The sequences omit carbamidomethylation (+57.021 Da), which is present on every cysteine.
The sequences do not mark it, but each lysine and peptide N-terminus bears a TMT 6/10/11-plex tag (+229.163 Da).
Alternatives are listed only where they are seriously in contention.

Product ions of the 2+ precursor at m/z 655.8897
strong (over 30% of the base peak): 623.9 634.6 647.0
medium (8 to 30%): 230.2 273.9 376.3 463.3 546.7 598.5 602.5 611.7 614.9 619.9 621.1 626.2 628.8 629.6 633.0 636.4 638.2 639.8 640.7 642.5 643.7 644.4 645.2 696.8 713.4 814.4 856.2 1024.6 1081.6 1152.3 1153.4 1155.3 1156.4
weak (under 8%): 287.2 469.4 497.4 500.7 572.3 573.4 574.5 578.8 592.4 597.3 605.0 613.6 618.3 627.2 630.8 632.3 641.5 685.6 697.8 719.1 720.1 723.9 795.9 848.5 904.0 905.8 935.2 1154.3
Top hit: GPITSYSK
Estimated probability: 0.99
Mods: only the fixed ones
Elemental formula: C54[13C]8H101N11[15N]2O17
Calculated mass: 1309.7647 Da
Bond coverage: 6 of 7
Protein's organism: Homo sapiens
Neutral mass: 1309.765 Da
Peak assignments: y1 = 376.3, y2 = 463.3, y3 = 626.2, y4 = 713.4, y5 = 814.4, y7 = 1024.6, b1 = 287.2, b3 = 497.4, b4 = 598.5, b5 = 685.6, b6 = 848.5, a3 = 469.4, precursor-H2O++ = 647.0

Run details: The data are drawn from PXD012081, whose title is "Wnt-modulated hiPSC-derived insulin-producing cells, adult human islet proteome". Organism(s): Homo sapiens. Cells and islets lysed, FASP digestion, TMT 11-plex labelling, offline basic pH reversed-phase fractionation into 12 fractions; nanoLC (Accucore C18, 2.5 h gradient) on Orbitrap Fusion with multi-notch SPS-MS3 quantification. Recorded for this sample: run type: fraction series; material: hiPSC-derived pancreatic endocrine cells and adult pancreatic islets (mixed in TMT pool); extract: basic pH reversed-phase peptide fraction. Proteolysis: trypsin. How were the spectra acquired? On Orbitrap Fusion, using CID. Fragments were measured at unit resolution, so match them within 0.5 m/z.